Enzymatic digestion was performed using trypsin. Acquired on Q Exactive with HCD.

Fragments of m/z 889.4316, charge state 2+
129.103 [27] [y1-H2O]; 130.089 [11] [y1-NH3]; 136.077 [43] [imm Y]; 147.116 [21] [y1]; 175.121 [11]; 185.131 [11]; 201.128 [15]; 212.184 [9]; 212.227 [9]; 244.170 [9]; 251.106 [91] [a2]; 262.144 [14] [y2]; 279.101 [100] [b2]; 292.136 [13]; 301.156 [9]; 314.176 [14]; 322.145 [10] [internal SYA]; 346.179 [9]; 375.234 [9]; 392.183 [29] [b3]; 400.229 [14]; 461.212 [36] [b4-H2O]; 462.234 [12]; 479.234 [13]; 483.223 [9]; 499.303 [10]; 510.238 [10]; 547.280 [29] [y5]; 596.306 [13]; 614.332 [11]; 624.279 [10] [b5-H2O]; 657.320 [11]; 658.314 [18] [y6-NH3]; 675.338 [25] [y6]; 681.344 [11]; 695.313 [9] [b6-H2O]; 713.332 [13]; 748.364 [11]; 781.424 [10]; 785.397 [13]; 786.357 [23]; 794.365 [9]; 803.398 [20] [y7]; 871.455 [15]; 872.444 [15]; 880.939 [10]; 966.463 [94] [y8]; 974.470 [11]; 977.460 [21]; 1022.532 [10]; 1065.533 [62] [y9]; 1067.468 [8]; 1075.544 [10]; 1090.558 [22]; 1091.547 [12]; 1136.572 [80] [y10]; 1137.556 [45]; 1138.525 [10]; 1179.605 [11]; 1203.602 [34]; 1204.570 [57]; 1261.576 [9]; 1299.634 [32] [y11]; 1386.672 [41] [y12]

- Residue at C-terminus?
  K = lysine.

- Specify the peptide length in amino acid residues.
  Number of residues: 15.

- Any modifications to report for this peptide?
  No, none to report.

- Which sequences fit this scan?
  #1 DYLSYAVYQQGDLDK (0.99)